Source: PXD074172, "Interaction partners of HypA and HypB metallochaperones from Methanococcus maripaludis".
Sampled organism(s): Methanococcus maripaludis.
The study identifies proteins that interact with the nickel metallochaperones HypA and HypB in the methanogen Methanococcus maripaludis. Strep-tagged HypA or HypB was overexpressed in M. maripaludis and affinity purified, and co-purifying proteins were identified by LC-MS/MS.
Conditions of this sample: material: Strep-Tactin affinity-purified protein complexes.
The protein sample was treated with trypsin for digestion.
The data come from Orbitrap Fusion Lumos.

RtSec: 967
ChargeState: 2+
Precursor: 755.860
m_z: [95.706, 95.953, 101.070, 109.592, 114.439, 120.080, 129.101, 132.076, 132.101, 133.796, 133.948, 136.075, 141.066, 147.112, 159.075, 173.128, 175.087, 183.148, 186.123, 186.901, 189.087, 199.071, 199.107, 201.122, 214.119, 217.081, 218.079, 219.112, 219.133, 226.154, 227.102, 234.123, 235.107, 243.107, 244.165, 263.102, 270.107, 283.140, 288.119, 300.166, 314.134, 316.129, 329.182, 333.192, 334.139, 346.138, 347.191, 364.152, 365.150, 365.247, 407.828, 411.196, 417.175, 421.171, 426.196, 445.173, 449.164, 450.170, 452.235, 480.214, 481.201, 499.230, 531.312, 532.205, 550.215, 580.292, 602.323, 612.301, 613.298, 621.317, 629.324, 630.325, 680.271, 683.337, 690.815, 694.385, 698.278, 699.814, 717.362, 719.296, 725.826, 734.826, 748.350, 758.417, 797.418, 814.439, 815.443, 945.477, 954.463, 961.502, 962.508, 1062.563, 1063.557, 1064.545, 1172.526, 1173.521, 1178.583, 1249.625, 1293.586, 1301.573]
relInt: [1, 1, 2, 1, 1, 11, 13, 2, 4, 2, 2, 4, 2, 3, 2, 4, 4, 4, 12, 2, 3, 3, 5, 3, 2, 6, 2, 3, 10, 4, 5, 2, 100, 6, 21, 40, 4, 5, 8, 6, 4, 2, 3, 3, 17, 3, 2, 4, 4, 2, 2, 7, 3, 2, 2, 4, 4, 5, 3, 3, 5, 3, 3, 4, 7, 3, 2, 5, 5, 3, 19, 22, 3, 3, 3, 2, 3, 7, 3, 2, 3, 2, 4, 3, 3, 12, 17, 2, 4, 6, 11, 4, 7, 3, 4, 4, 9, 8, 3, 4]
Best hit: DFADTFGKPANQSL [0.99]
Mods: none | Cleavages seen: 9 of 13 | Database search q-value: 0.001 | Observed mass: 1509.705 Da | Peptide ends: one end was not made by the enzyme | Stretches of unproven order: D1-F2, G7-K8, P9-N11
Fragment ions: imm. Q (101.070), imm. F (120.080), y1 (132.101), int GK (186.123), int DT-CO (189.087), int DT-H2O (199.071), y2-H2O (201.122), int DT (217.081), int FA (219.112), y2 (219.133), int KP (226.154), a2 (235.107), int NQ (243.107), b2 (263.102), int ADT-H2O (270.107), int PAN (283.140), int ADT (288.119), b3-H2O (316.129), y3-H2O (329.182), int FGK (333.192), b3 (334.139), int DTF-H2O (346.138), y3 (347.191), int DTF (364.152), int PANQ (411.196), a4 (421.171), b4 (449.164), b5-H2O (532.205), b5 (550.215), y11-H2O++ (580.292), y6-NH3 (612.301), y6 (629.324), y8-NH3 (797.418), y8 (814.439), y9 (961.502), y10 (1062.563)